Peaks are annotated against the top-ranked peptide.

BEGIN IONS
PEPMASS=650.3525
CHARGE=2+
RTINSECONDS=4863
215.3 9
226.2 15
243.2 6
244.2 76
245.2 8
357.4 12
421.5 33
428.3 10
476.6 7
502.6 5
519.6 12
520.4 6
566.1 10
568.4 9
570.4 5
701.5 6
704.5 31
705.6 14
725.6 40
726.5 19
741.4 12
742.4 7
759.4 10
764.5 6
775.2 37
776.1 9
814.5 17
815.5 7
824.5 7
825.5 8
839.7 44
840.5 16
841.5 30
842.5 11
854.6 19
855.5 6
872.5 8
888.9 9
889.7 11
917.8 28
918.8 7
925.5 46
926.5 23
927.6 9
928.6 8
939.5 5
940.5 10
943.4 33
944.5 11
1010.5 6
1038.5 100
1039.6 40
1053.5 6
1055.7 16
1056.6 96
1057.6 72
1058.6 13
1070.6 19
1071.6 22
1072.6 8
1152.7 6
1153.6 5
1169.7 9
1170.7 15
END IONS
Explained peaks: 1038.5: b9-18, 1056.6: b9, 244.2: y2, 1057.6: y9, 925.5: b8-18, 1039.6: b9-18+i, 943.4: b8, 421.5: y7^2, 704.5: y6, 841.5: y7, 926.5: b8-18+i, 1170.7: y10, 226.2: y2-18, 705.6: y6+i, 1058.6: y9+i, 741.4: b6-18, 357.4: y3, 944.5: b8+i, 842.5: y7+i, 759.4: b6, 428.3: y4, 215.3: a2, 872.5: b7, 824.5: y7-17, 1152.7: y10-18, 243.2: b2
Putative IDs:
1. EISEHYLAIPK (firm, 99%)
PTMs: none
Chemical formula: C60H94N14O18
Calculated mass: 1298.6871 Da
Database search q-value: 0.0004
Protein's organism: Bdellovibrio bacteriovorus

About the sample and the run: Whole cell extracts or sucrose-gradient fractions digested with LysC/trypsin (iST PreOmics kit); nano-LC C18 with DMSO/formic acid gradients; data-dependent positive mode on Q Exactive (HCD) or LTQ Orbitrap Velos (CID); MaxQuant label-free quantification. Sample details: organism: Bdellovibrio bacteriovorus; material: cells; extract: sucrose gradient top fraction (soluble cytosolic proteins); method: LTQ Orbitrap Velos, CID, 120 min stepped gradient. The digesting enzyme was trypsin. Fragmentation mode: CID. The fragment scans are low resolution (about ±0.5 m/z).